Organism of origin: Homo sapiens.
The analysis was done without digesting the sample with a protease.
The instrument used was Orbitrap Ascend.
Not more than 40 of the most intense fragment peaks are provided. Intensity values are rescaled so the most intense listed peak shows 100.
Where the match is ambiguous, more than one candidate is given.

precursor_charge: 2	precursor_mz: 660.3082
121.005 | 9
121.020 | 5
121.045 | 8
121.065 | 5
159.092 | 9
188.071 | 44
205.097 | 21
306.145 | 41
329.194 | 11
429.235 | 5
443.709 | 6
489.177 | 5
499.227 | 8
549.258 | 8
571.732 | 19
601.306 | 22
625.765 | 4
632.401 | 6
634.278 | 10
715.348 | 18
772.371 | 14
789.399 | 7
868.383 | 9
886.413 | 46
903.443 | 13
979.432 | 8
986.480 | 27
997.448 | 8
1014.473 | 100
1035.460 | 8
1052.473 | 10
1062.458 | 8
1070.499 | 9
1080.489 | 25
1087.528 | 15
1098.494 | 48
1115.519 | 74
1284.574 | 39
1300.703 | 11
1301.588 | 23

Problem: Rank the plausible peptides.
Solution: ATRSGQNGNQTW 0.99

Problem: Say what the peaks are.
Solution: Imm-W = 159.092, y1 = 205.097, y2 = 306.145, b3 = 329.194, b9²⁺ = 443.709, b10-NH3²⁺ = 499.227, b11-H2O²⁺ = 549.258, b6 = 601.306, b7 = 715.348, b8 = 772.371, b9 = 886.413, a10 = 986.480, b10-NH3 = 997.448, b10 = 1014.473, a11 = 1087.528, b11-NH3 = 1098.494, b11 = 1115.519